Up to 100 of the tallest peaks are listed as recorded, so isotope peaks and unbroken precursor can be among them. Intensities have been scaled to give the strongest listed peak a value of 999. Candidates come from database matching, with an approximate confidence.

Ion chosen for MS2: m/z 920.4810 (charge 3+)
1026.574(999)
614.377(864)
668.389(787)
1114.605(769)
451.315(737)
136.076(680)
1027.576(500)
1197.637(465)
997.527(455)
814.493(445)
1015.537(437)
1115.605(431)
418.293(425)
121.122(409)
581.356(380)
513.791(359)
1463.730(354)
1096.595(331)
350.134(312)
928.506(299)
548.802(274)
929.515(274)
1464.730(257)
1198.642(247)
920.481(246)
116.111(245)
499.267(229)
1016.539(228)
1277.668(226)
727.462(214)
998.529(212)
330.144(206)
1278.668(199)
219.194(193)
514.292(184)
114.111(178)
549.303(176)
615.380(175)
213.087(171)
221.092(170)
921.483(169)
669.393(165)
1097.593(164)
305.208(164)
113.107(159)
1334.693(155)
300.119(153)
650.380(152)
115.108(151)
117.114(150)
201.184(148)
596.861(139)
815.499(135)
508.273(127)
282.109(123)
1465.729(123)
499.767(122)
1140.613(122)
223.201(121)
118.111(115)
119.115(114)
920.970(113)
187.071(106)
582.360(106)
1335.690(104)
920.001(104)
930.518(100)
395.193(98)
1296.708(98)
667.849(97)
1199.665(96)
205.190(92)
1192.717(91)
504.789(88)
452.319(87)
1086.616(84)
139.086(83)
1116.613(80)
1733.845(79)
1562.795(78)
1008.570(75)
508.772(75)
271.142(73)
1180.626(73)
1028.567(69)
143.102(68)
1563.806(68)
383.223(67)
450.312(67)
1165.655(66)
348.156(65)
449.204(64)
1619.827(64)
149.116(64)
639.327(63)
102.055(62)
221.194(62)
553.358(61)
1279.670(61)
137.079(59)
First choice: (+304.21)-LYSPYSVYGEVGNPDSLYK(+304.21) (0.99)
Mods: an iTRAQ 8-plex tag on the N-terminus and an iTRAQ 8-plex tag on K19
Theoretical neutral mass: 2758.4315 Da
Error: -3.7 ppm
Explained intensity: 84%
Bonds covered: 16 of 18
From protein: Uncharacterized protein (PTTT1_LOCUS10776, A0A8J9S4S7)
Residues: 60-78
Species: Phaeodactylum tricornutum
Order taken from the database: P4-Y5, P14-D15
Peak assignments: 102.06 = immonium E, 113.11 = tag reporter, 114.11 = tag reporter, 115.11 = tag reporter, 116.11 = tag reporter, 117.11 = tag reporter, 118.11 = tag reporter, 119.12 = tag reporter, 121.12 = tag reporter, 136.08 = immonium Y, 137.08 = immonium Y M+1, 187.07 = GE internal, 213.09 = PD internal, 221.09 = YG internal, 282.11 = PDS-H2O internal, 300.12 = PDS internal, 330.14 = YSP-H2O internal, 348.16 = YSP internal, 350.13 = YGE internal, 418.29 = b1, 449.20 = VYGE internal, 451.32 = y1, 452.32 = y1 M+1, 504.79 = y6-H2O^2, 513.79 = y6^2, 514.29 = y6^2 M+1, 553.36 = a2, 581.36 = b2, 582.36 = b2 M+1, 614.38 = y2, 615.38 = y2 M+1, 650.38 = b3-H2O, 668.39 = b3, 669.39 = b3 M+1, 727.46 = y3, 814.49 = y4, 815.50 = y4 M+1, 920.48 = prec^3, 928.51 = b5, 929.52 = b5 M+1, 930.52 = b5 M+2, 997.53 = b6-H2O, 998.53 = b6-H2O M+1, 1008.57 = y6-H2O, 1015.54 = b6, 1016.54 = b6 M+1, 1026.57 = y6, 1027.58 = y6 M+1, 1086.62 = a7, 1096.60 = b7-H2O, 1097.59 = b7-H2O M+1, 1114.61 = b7, 1115.61 = b7 M+1, 1116.61 = b7 M+2, 1140.61 = y7, 1197.64 = y8, 1198.64 = y8 M+1, 1277.67 = b8, 1278.67 = b8 M+1, 1279.67 = b8 M+2, 1296.71 = y9, 1334.69 = b9, 1335.69 = b9 M+1, 1463.73 = b10, 1464.73 = b10 M+1, 1465.73 = b10 M+2, 1562.80 = b11, 1563.81 = b11 M+1, 1619.83 = b12, 1733.85 = b13

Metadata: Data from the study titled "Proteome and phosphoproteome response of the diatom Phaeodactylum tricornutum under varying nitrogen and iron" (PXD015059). Species of origin: Phaeodactylum tricornutum. Experimental condition: material: cells. The peptides come from proteins digested with trypsin. Tandem mass spectra were obtained on LTQ Orbitrap Velos.